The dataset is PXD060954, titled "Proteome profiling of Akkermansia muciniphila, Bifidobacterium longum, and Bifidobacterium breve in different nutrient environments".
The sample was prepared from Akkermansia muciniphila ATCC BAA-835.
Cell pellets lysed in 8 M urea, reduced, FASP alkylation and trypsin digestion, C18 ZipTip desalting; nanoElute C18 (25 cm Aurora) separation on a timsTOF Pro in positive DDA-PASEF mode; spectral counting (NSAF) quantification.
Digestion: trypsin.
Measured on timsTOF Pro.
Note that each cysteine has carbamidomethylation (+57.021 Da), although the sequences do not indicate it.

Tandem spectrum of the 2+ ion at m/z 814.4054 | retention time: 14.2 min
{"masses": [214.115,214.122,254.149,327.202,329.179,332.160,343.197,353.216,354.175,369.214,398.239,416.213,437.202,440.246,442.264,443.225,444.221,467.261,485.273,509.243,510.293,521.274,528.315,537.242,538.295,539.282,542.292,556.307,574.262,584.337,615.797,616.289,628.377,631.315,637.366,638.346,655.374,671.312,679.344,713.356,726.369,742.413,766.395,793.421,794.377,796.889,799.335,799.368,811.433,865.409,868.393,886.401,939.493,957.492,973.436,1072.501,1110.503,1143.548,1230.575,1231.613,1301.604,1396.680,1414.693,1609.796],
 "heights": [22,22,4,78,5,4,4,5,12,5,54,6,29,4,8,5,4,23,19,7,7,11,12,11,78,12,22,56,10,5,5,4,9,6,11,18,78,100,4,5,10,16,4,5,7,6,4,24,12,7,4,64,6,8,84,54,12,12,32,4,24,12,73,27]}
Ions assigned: {"214.12": "b2", "327.20": "b3", "329.18": "ASAV internal", "332.16": "PYA internal", "343.20": "IASA internal", "398.24": "b4", "437.20": "y4", "467.26": "b5-18", "485.27": "b5", "528.32": "a6", "538.30": "b6-18", "539.28": "b6-17", "556.31": "b6", "574.26": "y5", "615.80": "y12^2", "637.37": "b7-18", "638.35": "b7-17", "655.37": "b7", "671.31": "y6", "726.37": "b14^2", "742.41": "b8", "799.37": "y7", "811.43": "b9-18", "868.39": "y8-18", "886.40": "y8", "939.49": "b10-18", "957.49": "b10", "973.44": "y9", "1072.50": "y10", "1143.55": "y11", "1230.58": "y12", "1301.60": "y13", "1396.68": "y14-18", "1414.69": "y14"}
First choice: NVIASAVSSQPHPYAS (confidence 99%)
Modified residues: none | Molecular formula: C71H110N20O24 | Precursor mass error: -2.4 ppm | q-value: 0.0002 | Protein match: Uncharacterized protein (Amuc_1411, B2UKW1) | Neutral mass: 1626.796 Da | Cleavage: one end was not made by the enzyme | Order not shown by the fragments: N1-V2, P13-Y14, A15-S16